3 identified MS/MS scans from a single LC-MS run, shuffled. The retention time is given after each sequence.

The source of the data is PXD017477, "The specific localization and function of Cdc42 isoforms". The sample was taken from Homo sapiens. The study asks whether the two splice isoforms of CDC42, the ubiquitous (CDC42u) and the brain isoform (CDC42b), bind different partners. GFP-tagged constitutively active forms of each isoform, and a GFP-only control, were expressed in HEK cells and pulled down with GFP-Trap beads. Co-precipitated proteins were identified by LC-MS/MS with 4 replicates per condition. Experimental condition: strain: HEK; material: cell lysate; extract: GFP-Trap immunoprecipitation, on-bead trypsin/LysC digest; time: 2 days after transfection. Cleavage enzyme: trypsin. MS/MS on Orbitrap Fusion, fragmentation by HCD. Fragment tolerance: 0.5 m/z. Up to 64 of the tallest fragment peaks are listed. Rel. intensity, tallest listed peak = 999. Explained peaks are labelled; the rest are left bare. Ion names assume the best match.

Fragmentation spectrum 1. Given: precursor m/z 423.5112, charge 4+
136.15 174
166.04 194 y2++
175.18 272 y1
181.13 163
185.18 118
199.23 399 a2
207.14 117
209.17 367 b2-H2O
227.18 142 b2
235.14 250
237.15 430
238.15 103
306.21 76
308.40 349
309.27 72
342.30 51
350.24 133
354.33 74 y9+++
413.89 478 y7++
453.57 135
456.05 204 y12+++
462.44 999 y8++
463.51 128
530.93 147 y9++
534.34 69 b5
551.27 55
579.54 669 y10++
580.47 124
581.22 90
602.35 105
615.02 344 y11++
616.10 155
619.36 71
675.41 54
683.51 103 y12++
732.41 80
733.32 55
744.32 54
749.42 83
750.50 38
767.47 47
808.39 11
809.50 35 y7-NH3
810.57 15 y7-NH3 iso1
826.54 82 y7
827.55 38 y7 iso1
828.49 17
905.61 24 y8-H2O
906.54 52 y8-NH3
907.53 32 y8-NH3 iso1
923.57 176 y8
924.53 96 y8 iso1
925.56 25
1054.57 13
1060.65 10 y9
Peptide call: ILVHAPHPPLSVVRR
Estimated confidence: 0.99
Retention time: 26.6 min

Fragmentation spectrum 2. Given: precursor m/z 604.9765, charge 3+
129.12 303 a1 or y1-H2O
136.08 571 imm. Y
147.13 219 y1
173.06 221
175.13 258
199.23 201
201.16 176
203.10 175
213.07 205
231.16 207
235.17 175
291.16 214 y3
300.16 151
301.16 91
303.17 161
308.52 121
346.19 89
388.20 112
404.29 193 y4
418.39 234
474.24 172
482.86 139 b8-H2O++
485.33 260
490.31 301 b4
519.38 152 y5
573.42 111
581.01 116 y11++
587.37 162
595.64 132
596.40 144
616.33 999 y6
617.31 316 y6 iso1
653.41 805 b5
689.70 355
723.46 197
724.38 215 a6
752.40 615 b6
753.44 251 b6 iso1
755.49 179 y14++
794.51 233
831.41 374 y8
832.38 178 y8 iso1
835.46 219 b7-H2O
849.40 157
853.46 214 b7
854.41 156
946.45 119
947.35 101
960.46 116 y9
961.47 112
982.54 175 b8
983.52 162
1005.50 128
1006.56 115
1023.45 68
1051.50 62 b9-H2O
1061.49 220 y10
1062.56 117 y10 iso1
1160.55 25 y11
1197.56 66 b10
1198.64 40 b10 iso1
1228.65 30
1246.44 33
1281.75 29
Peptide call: RFSVYVTESQPDLSGK
Estimated confidence: 0.99
Retention time: 42.2 min

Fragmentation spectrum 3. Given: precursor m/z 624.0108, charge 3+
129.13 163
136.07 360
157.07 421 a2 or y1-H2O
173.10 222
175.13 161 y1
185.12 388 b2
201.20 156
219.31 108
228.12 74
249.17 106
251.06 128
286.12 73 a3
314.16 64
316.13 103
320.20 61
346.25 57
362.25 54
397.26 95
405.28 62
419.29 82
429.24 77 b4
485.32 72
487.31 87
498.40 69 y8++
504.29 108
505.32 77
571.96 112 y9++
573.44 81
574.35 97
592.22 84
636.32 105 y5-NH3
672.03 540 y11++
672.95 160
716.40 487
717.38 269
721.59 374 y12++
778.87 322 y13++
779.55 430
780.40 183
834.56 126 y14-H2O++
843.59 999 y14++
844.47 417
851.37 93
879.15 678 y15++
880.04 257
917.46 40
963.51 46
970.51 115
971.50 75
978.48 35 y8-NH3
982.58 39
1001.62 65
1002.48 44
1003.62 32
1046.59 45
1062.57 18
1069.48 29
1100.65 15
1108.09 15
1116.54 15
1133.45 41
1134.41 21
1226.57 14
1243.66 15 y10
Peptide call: LAEDVVTFQTLPPQRR
Estimated confidence: 0.99
Retention time: 51.2 min